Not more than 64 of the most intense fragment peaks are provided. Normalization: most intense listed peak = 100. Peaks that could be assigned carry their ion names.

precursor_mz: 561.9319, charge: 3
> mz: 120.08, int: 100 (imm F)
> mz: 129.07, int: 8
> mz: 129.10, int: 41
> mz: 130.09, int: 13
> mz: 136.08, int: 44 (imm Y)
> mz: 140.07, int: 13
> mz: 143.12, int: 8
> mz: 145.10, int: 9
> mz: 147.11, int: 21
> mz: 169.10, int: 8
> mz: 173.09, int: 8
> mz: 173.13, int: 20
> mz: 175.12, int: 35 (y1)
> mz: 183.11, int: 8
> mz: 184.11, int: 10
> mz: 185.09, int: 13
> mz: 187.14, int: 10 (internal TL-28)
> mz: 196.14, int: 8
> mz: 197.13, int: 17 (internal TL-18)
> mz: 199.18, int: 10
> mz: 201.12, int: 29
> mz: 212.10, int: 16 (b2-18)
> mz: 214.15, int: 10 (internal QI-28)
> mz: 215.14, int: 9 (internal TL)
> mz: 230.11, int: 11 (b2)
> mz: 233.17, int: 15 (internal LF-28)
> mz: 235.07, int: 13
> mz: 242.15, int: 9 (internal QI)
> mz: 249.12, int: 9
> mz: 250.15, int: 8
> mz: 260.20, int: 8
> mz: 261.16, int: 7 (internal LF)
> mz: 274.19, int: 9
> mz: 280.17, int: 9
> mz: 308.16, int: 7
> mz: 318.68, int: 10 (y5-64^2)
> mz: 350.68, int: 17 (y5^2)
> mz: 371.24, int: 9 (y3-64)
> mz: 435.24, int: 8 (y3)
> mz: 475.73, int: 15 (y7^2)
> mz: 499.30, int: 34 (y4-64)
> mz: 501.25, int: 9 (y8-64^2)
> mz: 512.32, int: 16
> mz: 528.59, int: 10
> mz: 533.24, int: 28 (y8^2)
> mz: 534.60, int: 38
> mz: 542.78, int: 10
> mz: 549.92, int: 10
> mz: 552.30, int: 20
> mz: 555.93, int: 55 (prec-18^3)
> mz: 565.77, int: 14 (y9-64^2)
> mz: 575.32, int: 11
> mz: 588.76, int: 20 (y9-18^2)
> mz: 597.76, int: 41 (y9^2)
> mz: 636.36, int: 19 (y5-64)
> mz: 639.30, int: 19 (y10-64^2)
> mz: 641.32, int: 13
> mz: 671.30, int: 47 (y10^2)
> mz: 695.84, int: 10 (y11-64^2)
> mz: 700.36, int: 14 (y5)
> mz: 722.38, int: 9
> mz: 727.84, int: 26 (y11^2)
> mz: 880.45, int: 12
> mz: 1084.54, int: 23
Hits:
- QTLFEDSYHQIM[Oxidation]R: 99%
Mods: oxidation on M12 | Bonds covered: 8 of 12 | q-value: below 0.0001 | Species: Drosophila melanogaster | Neutral mass: 1682.774 Da | Stretches of unproven order: Q1-T2, S7-Y8, H9-Q10, I11-M12

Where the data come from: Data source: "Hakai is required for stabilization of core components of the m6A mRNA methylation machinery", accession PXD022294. Species sampled: Drosophila melanogaster. Conditions of this sample: strain: S2R+; material: cells; genotype: control knockdown (lacZ dsRNA). Protease used: trypsin. Spectra from Q Exactive Plus, fragmentation method HCD.